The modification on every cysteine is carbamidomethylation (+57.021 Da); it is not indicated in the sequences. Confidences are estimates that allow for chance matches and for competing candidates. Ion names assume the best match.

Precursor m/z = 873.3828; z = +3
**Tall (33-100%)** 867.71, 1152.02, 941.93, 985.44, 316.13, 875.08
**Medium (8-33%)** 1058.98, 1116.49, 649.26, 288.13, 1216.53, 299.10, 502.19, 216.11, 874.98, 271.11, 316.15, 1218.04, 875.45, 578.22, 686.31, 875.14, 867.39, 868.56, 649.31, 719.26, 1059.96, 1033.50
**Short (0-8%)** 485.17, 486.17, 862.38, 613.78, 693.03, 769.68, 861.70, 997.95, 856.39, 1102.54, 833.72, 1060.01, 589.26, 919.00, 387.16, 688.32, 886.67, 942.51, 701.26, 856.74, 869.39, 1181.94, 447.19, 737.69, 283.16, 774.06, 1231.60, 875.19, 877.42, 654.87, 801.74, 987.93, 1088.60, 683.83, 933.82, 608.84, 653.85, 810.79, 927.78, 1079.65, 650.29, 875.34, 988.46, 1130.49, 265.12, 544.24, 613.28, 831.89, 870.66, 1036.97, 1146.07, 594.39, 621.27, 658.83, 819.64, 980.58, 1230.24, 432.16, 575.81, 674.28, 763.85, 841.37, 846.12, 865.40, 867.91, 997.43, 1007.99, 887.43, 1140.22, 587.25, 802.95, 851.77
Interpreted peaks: 988.46 y8+ | 613.78 y10++ +HT | 649.31 y11++ +A | 941.93 y16++ | 985.44 y17++ +S | 1058.98 y18++ +F | 1116.49 y19++ +D | 1152.02 y20++ +A | 1216.53 y21++ +E | 316.13 b2+ +WE | 387.16 b3+ +A | 502.19 b4+ +D | 649.26 b5+ +F | 288.13 a2+ | 621.27 a5+ | 867.39 parent-H2O+++ | 867.71 parent-NH3+++ | 316.15 int VDT
Best hit: WEADFSPIDEMAHTFVDTEYSK
Confidence in the match: fairly confident
PTMs: none
Chemical formula: C118H164N26O40S
Calculated mass: 2617.1319 Da
Error: -2.0 ppm
Bond coverage: 9 of 21
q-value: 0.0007
Measured neutral mass: 2617.127 Da
Order taken from the database: P7-M11, H13-T14, F15-K22

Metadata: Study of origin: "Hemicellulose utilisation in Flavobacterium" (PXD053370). Source organism: Flavobacterium sp. F52. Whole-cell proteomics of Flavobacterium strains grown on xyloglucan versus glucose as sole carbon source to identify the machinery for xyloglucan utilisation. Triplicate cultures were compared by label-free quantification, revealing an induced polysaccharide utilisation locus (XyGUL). Digested with trypsin. MS instrument: Orbitrap Fusion.